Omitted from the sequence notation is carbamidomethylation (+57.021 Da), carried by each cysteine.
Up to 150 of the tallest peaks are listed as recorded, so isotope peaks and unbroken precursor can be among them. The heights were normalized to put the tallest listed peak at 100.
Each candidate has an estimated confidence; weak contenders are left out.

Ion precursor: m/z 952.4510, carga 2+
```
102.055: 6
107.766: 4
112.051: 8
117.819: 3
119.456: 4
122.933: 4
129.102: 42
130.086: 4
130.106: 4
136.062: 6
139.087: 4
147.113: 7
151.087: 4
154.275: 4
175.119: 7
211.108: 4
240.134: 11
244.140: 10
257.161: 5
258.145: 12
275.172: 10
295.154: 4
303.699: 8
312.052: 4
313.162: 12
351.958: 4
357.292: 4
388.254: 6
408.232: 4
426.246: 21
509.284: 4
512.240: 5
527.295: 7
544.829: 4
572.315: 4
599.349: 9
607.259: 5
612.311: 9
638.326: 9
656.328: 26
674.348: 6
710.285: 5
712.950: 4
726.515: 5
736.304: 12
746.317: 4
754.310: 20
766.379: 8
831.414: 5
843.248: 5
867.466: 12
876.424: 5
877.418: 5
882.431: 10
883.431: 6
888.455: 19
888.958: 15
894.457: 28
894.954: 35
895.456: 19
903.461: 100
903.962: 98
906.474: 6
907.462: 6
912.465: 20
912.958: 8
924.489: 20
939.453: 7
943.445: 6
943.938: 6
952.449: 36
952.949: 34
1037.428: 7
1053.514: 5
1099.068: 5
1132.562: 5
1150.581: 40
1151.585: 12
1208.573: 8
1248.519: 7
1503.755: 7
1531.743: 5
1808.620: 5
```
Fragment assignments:
precursor-H3PO4++	903.461
precursor-H3PO4++ isotope	903.962
y1-H2O	129.102
y11	1150.581
precursor++	952.449
precursor++ isotope	952.949
b6-H3PO4	656.328
b4-H3PO4	426.246
b6	754.310
y9	924.489
y11 isotope	1151.585
b3-H3PO4	313.162
y2-NH3	258.145
b6-H2O	736.304
y8	867.466
y2	275.172
b2	244.140
b8-H3PO4	882.431
y5	599.349
b15-H3PO4++	766.379
y1	147.113
b9-H3PO4	939.453
b11	1248.519
b5-H3PO4	527.295
b9	1037.428
precursor-H2O++	943.445
y3	388.254
y9-NH3	907.462
precursor-H2O++ isotope	943.938
imm(E)	102.055
b8-H3PO4 isotope	883.431
y2-H2O	257.161
b5-H2O	607.259
y11-H2O	1132.562
b15-H3PO4	1531.743
y1-H2O isotope	130.106
y1-NH3	130.086
First choice: RSS(ph)ITEPEGPNGPNIQK [highly likely]; RS(ph)SITEPEGPNGPNIQK [less likely]
Modified residues: phosphorylation on S3
Elemental formula: C76H127N24O31P
Mass error: +2.0 ppm
Share of listed intensity explained: 65%
Source protein: Apoptosis-stimulating of p53 protein 2 (TP53BP2, Q13625)
Position in protein: 735-751
Protein's organism: Homo sapiens
Observed mass: 1902.887 Da
Order not shown by the fragments: R1-S2, S3-E6, P7-E8, P10-N11, P13-N14

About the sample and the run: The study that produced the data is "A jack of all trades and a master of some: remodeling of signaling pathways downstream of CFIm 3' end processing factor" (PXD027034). The sample analysed here came from Homo sapiens. The study examines the signalling pathways downstream of the mammalian 3' end processing factor CFIm. Human cell lines with siRNA knockdown or stable overexpression of CFIm25 (NUDT21) or CFIm68 (CPSF6) were profiled by multi-omics, including TMT-labelled proteome and phosphoproteome analysis. These runs are phosphopeptide-enriched TMT pools that each combine several conditions. Experimental condition: material: cultured cells (cell line). MS/MS acquired on Q Exactive HF.